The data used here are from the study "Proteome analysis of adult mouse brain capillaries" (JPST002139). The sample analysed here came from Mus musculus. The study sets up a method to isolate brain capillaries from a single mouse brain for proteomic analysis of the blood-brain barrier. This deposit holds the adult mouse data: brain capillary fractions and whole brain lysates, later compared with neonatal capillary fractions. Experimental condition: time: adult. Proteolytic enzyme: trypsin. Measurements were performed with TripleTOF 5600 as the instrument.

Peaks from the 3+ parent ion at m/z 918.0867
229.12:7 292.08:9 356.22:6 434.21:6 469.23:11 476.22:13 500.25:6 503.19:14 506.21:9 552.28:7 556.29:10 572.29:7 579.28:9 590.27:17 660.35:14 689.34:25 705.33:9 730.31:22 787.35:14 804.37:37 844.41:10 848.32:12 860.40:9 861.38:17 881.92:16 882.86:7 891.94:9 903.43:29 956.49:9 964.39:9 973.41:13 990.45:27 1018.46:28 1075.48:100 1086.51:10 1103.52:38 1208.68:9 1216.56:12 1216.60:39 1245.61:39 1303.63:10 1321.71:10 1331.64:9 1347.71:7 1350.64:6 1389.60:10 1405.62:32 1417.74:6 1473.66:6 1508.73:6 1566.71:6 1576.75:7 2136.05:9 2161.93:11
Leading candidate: IFDENELELLMC[Carbamidomethyl]GLGDVDVNDWR
Estimated probability: 99%
Formula: C119H182N30O41S2
Precursor mass error: -5.0 ppm
Matched intensity: 62%
Bond coverage: 13 of 22
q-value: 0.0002
Order not shown by the fragments: I1-L7, G13-L14, D21-R23
Explained peaks:
m/z 476.22: y(3)
m/z 590.27: y(4)
m/z 689.34: y(5)
m/z 730.31: b(6)-H2O
m/z 787.35: y(6)-NH3
m/z 804.37: y(6)
m/z 861.38: b(7)
m/z 881.92: y(15) 2+
m/z 903.43: y(7)
m/z 973.41: b(8)-NH3
m/z 990.45: b(8)
m/z 1018.46: y(8)
m/z 1075.48: y(9)
m/z 1086.51: b(9)-NH3
m/z 1103.52: b(9)
m/z 1216.60: b(10)
m/z 1245.61: y(11)
m/z 1405.62: y(12)